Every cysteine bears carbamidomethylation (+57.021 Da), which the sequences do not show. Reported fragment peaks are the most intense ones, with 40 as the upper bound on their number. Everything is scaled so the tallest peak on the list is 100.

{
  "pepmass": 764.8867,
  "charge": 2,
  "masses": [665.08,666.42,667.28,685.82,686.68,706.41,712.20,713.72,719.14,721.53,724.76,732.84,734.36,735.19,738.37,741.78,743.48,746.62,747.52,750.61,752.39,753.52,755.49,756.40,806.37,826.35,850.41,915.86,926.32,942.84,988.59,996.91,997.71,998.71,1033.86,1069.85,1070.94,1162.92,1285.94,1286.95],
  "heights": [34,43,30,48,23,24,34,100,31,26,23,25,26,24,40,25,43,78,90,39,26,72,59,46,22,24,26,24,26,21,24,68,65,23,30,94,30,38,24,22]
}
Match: TGHAEAVLVEYDPK [0.90]
Elemental formula: C68H105N17O23 | Monoisotopic mass: 1527.7569 Da | Precursor error: +1.3 ppm | Cleavages seen: 5 of 13 | Precursor neutral mass: 1527.759 Da
Fragment assignments:
y6: 750.61
y9: 1033.86
y10: 1162.92
b7: 666.42
b12: 1285.94
b12 isotope: 1286.95

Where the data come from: Sample organism: Selaginella moellendorffii. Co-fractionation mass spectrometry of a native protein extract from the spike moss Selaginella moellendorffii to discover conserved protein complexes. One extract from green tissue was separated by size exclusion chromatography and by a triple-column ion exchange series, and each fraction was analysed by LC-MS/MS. Sample details: run type: fraction series; material: green tissue; extract: native protein extract, size exclusion chromatography; fraction: SEC fraction 30. Cleavage enzyme: trypsin. Acquired on Orbitrap Fusion Lumos. Expect fragment mass errors of up to 0.5 m/z.